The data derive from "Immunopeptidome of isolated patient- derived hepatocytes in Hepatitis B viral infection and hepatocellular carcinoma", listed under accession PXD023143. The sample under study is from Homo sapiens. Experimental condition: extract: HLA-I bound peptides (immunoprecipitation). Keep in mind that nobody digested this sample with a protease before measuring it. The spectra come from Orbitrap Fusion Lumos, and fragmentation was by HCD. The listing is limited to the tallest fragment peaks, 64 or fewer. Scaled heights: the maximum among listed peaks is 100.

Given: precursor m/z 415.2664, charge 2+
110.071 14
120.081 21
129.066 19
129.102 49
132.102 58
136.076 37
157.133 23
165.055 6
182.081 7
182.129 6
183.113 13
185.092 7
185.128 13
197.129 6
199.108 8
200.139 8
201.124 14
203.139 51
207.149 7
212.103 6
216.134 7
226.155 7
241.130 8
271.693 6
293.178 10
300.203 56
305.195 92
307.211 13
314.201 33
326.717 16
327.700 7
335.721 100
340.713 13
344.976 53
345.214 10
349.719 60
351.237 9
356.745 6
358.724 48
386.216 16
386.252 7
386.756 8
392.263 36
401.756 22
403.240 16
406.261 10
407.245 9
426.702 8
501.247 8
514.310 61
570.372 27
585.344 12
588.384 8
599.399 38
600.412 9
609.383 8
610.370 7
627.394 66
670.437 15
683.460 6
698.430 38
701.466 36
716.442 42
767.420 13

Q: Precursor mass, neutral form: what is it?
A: Taking the proton mass 1.00728 off the m/z and then multiplying by 2 gives 828.518 Da.

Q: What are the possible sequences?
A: GATRKLAL, good or QTRKLAI, speculative
The fragments do not clearly separate these candidates.

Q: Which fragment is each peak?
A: y1+ 132.102; y2+ 203.139; y6+ 701.466; y6++ 351.237; y7++ 386.756; b2+ 129.066; b4+ 386.216; b5+ 514.310; b6+ 627.394; b6++ 314.201; b7+ 698.430; b7++ 349.719; y2-H2O+ 185.128; y6-H2O+ 683.460; b3-H2O+ 212.103; b6-H2O+ 609.383; b6-NH3+ 610.370; b6-H2O++ 305.195; b7-H2O++ 340.713; a6+ 599.399; a7+ 670.437; p-H2O++ 406.261; int TRK 386.252

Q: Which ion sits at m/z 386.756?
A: Assignment for m/z 386.756: y7++, i.e. the last 7 residues (ATRKLAL), charge 2+.

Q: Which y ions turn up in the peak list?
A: y1, y2, y6 and y7.

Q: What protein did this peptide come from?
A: DnaJ homolog subfamily A member 1 (DNAJA1, P31689), residues 121 to 128.

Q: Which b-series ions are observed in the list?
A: b2, b4, b5, b6 and b7.